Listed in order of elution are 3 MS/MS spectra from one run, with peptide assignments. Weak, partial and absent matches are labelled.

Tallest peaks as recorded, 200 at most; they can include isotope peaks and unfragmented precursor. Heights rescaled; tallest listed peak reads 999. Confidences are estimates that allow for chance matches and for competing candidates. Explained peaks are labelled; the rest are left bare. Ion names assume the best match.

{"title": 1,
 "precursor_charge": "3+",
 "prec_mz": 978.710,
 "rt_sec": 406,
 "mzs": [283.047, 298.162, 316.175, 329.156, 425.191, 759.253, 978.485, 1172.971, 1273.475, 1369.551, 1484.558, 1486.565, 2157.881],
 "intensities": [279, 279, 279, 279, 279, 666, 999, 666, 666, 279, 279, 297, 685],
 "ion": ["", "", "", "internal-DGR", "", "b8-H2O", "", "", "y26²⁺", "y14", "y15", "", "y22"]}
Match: ESDGDSDAGSDDTVVDSDGRDSDSGGSDSK
Est. probability: 60%

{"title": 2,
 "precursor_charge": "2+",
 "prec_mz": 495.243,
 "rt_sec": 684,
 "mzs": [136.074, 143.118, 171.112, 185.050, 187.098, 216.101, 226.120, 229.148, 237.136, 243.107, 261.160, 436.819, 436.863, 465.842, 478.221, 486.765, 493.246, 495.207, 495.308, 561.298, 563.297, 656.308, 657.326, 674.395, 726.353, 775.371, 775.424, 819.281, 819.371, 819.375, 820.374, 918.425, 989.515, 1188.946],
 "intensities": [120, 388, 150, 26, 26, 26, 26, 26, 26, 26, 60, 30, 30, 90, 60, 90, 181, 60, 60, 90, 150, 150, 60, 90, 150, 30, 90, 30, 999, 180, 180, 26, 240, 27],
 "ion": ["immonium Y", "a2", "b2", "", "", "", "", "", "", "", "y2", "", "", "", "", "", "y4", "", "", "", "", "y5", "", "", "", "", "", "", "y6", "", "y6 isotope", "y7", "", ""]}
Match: AVYYTMNK
Est. probability: 99%

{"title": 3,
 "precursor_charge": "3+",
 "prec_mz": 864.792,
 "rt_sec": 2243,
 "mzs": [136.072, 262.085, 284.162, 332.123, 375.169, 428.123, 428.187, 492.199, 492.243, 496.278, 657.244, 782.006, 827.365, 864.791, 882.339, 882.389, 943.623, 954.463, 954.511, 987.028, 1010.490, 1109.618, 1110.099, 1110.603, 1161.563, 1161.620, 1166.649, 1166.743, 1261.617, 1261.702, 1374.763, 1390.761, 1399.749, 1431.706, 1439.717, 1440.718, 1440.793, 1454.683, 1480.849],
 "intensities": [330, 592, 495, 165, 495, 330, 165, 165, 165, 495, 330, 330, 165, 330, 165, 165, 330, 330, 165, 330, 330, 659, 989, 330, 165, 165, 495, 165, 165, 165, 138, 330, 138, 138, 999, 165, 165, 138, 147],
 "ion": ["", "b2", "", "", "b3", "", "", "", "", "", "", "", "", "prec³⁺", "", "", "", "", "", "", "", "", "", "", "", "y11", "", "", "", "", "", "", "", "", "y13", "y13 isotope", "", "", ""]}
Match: TC(cam)LPVWLLGIYDPDKGVANAVYK
Est. probability: 60%

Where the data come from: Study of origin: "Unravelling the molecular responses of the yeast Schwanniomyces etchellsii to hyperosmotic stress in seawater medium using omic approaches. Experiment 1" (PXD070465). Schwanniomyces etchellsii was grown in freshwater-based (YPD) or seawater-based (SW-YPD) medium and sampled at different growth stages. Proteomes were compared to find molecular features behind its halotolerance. Sample conditions: organism: Schwanniomyces etchellsii; strain: CECT 11406; material: yeast cells. Proteins were digested with trypsin. Measurements were performed with TripleTOF 6600+ as the instrument.